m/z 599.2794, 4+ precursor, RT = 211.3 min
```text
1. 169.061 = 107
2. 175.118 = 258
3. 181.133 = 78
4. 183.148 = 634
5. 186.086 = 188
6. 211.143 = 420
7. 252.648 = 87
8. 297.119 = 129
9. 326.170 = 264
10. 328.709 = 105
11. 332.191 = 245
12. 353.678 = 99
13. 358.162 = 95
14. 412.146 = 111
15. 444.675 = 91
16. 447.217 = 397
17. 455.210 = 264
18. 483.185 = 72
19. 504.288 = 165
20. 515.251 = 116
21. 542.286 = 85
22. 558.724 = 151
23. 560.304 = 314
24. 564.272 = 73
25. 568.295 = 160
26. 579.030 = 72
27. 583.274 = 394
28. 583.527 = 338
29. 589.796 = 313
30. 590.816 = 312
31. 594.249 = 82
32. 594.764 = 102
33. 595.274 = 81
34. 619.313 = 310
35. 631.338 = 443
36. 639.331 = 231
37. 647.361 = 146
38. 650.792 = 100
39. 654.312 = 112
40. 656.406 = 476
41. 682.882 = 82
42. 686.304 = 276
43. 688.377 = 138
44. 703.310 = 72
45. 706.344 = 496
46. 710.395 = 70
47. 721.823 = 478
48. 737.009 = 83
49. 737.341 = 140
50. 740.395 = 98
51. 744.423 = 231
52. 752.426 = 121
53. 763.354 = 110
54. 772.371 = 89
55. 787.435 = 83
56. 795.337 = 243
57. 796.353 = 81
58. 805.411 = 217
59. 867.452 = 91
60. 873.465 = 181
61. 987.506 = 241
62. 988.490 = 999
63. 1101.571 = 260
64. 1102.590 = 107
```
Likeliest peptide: GQFISTSEIDALAAM[+15.9949]VSDSNKR with a potassium ion in place of a proton (+37.956 Da); the site is not settled (tentative, 40%)
Precursor neutral mass: 2393.088 Da
Peaks accounted for:
```text
1. 169.061 = 107 = b_2-NH3
2. 175.118 = 258 = y_1
3. 181.133 = 78 = unassigned
4. 183.148 = 634 = unassigned
5. 186.086 = 188 = b_2
6. 211.143 = 420 = unassigned
7. 252.648 = 87 = y_4²⁺
8. 297.119 = 129 = unassigned
9. 326.170 = 264 = unassigned
10. 328.709 = 105 = unassigned
11. 332.191 = 245 = unassigned
12. 353.678 = 99 = y_6²⁺
13. 358.162 = 95 = unassigned
14. 412.146 = 111 = unassigned
15. 444.675 = 91 = unassigned
16. 447.217 = 397 = unassigned
17. 455.210 = 264 = unassigned
18. 483.185 = 72 = unassigned
19. 504.288 = 165 = y_4
20. 515.251 = 116 = unassigned
21. 542.286 = 85 = unassigned
22. 558.724 = 151 = unassigned
23. 560.304 = 314 = unassigned
24. 564.272 = 73 = unassigned
25. 568.295 = 160 = unassigned
26. 579.030 = 72 = unassigned
27. 583.274 = 394 = p-CH4SO⁴⁺
28. 583.527 = 338 = p-CH4SO⁴⁺ isotope
29. 589.796 = 313 = unassigned
30. 590.816 = 312 = unassigned
31. 594.249 = 82 = unassigned
32. 594.764 = 102 = unassigned
33. 595.274 = 81 = unassigned
34. 619.313 = 310 = y_5
35. 631.338 = 443 = unassigned
36. 639.331 = 231 = unassigned
37. 647.361 = 146 = unassigned
38. 650.792 = 100 = unassigned
39. 654.312 = 112 = unassigned
40. 656.406 = 476 = unassigned
41. 682.882 = 82 = unassigned
42. 686.304 = 276 = unassigned
43. 688.377 = 138 = unassigned
44. 703.310 = 72 = unassigned
45. 706.344 = 496 = y_6
46. 710.395 = 70 = unassigned
47. 721.823 = 478 = unassigned
48. 737.009 = 83 = y_20³⁺
49. 737.341 = 140 = y_20³⁺ isotope
50. 740.395 = 98 = unassigned
51. 744.423 = 231 = unassigned
52. 752.426 = 121 = unassigned
53. 763.354 = 110 = unassigned
54. 772.371 = 89 = unassigned
55. 787.435 = 83 = unassigned
56. 795.337 = 243 = unassigned
57. 796.353 = 81 = unassigned
58. 805.411 = 217 = y_7
59. 867.452 = 91 = unassigned
60. 873.465 = 181 = unassigned
61. 987.506 = 241 = unassigned
62. 988.490 = 999 = unassigned
63. 1101.571 = 260 = unassigned
64. 1102.590 = 107 = unassigned
```

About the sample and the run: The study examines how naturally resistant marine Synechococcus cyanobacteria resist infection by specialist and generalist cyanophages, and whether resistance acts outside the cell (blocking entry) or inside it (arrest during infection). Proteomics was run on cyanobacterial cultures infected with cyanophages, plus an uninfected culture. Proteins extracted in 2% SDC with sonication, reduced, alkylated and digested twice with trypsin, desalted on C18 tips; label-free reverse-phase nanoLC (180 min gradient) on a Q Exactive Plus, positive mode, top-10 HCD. Sample details: organism: Synechococcus; treatment: cyanophage infection. The digest was prepared with trypsin. Spectra were acquired by HCD fragmentation.